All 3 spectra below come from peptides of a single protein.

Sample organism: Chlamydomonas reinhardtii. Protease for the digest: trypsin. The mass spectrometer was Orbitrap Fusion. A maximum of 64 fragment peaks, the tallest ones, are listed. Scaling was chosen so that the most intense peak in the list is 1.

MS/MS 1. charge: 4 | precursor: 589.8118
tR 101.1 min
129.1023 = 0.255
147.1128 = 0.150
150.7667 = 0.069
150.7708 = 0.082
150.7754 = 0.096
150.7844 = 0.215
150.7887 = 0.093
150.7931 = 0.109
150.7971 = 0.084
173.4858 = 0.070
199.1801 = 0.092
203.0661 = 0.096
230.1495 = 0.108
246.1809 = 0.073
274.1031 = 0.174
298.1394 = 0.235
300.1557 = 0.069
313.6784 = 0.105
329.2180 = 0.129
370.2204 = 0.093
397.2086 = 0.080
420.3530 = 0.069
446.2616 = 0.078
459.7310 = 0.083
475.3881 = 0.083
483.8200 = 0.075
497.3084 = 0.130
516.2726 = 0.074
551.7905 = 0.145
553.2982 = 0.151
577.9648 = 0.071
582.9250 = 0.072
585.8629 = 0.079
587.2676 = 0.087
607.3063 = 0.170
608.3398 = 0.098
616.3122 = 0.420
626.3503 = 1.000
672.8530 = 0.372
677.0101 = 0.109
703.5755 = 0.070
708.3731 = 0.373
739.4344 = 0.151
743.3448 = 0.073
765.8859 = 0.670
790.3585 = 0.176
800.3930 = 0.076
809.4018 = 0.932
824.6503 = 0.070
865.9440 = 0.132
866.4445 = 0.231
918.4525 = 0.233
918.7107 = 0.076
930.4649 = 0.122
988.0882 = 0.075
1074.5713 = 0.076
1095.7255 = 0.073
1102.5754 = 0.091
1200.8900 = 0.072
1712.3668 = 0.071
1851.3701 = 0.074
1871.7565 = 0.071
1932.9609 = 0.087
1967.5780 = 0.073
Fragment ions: 147.1128 [y1 +K], 246.1809 [y2 +V], 446.2616 [y4 +EA], 790.3585 [y7 +DND], 918.4525 [y8 +K], 459.7310 [y8(2+)], 516.2726 [y9(2+) +I], 1102.5754 [y10 +A], 551.7905 [y10(2+)], 616.3122 [y11(2+) +E], 672.8530 [y12(2+) +L], 708.3731 [y13(2+) +A], 765.8859 [y14(2+) +D], 809.4018 [y15(2+) +S], 865.9440 [y16(2+) +I], 930.4649 [y17(2+) +E], 230.1495 [b2 +TK], 329.2180 [b3 +V], 497.3084 [b5 +PA], 626.3503 [b6 +E], 313.6784 [b6(2+)], 739.4344 [b7 +I], 370.2204 [b7(2+)], 129.1023 [y1-18], 607.3063 [y11-18(2+)], 800.3930 [y15-18(2+)], 608.3398 [b6-18], 203.0661 [SD internal], 274.1031 [SDA internal], 298.1394 [PAE internal], 300.1557 [DAL internal], 397.2086 [VPAE internal], 866.4445 [y16(2+) M+1]
Ranking:
  TKVPAEISDALEAIKDNDEAVK, 99%

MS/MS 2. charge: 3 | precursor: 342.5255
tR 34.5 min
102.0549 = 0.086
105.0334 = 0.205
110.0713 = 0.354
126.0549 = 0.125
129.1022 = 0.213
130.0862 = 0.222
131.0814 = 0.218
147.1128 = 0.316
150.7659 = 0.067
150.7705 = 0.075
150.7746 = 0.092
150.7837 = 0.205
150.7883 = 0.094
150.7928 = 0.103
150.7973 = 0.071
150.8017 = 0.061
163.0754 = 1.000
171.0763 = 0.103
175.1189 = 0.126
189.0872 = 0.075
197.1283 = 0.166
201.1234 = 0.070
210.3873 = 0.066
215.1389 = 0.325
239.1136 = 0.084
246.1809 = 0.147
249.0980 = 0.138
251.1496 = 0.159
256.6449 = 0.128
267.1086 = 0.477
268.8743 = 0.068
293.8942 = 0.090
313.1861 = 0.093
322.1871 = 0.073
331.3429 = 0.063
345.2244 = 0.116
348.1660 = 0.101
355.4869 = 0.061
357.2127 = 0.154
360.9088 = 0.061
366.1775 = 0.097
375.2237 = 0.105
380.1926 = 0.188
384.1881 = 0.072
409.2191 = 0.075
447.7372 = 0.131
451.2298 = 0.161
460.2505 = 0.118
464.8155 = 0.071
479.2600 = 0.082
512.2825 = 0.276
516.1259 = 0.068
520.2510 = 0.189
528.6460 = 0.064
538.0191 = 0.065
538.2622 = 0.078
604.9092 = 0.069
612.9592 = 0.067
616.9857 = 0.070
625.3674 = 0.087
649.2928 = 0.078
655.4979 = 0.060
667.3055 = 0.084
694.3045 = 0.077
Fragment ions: 147.1128 [y1 +K], 246.1809 [y2 +V], 375.2237 [y3 +E], 512.2825 [y4 +H], 256.6449 [y4(2+)], 625.3674 [y5 +L], 313.1861 [y5(2+)], 129.1022 [y1-18], 130.0862 [y1-17], 357.2127 [y3-18], 447.7372 [y8-18(2+)], 215.1389 [a2], 322.1871 [ALH internal], 348.1660 [HEV-18 internal], 366.1775 [HEV internal], 380.1926 [LHE internal], 409.2191 [SALH internal], 451.2298 [ALHE internal], 479.2600 [LHEV internal], 102.0549 [Imm-E], 110.0713 [Imm-H]
Ranking:
  LESALHEVK, 99%

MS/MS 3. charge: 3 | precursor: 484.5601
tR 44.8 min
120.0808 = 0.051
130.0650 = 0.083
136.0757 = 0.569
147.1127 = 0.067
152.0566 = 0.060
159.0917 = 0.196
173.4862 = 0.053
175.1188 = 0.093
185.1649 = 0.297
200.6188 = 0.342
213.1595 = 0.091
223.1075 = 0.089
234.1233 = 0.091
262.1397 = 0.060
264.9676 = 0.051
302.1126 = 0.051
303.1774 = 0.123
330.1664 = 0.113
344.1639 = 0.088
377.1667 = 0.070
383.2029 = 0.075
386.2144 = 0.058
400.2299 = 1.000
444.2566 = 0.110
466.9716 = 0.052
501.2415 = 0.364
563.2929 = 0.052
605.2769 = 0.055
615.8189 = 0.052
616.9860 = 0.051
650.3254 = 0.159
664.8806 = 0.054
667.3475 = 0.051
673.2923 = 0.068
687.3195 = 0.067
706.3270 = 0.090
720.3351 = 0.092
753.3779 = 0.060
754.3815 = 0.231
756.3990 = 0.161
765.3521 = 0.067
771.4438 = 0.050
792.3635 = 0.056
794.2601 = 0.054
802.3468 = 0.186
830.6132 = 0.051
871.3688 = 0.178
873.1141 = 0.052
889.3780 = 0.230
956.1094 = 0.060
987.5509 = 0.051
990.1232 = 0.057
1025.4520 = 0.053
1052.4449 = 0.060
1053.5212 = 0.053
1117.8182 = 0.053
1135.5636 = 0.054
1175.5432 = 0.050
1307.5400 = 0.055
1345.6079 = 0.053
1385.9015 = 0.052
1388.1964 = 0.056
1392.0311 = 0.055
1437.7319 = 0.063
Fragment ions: 175.1188 [y1 +R], 303.1774 [y3 +AG], 400.2299 [y4 +P], 200.6188 [y4(2+)], 563.2929 [y5 +Y], 650.3254 [y6 +S], 765.3521 [y7 +D], 386.2144 [b3 +RTQ], 501.2415 [b4 +D], 687.3195 [b5 +W], 344.1639 [b5(2+)], 802.3468 [b6 +D], 889.3780 [b7 +S], 1052.4449 [b8 +Y], 383.2029 [y4-17], 871.3688 [b7-18], 302.1126 [DW internal], 136.0757 [Imm-Y], 159.0917 [Imm-W]
Ranking:
  RTQDWDSYPAGR, 99%

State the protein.
methylenetetrahydrofolate reductase (NADH) (CHLRE_10g433600v5, A0A2K3DA10).

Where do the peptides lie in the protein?
LESALHEVK (92-100), TKVPAEISDALEAIKDNDEAVK (239-260), RTQDWDSYPAGR (344-355).

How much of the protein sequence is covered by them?
43 of its 600 residues (7%).